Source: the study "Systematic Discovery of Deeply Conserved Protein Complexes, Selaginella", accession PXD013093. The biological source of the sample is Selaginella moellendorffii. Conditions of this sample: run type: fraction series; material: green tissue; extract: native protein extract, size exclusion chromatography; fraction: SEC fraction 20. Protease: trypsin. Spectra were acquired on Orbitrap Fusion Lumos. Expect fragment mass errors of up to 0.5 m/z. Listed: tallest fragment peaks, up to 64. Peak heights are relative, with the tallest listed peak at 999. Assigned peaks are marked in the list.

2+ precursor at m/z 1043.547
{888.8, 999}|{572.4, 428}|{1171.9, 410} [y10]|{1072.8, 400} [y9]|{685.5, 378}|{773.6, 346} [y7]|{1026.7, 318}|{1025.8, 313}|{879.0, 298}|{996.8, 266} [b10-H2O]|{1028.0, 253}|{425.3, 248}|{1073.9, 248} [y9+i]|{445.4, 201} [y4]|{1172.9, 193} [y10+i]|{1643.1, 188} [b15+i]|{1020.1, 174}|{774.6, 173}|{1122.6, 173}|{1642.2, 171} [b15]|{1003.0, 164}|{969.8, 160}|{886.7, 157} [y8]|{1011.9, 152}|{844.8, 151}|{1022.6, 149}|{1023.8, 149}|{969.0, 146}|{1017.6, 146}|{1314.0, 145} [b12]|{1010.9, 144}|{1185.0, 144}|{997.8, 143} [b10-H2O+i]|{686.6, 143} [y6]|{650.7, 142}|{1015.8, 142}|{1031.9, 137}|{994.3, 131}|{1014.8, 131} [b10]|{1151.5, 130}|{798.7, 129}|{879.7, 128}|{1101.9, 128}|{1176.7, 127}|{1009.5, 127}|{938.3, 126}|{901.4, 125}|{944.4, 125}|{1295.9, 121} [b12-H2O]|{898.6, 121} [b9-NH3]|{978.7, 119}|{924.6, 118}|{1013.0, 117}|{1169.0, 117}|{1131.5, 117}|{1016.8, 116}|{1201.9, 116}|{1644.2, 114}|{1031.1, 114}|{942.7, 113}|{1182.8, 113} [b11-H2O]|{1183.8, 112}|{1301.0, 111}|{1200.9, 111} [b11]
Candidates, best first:
  TIDQGADTIVWLSLQPNSK, probability 0.90
Mods: none | Bond coverage: 6 of 18 | Stretches of unproven order: T1-I9, L14-Q15, P16-K19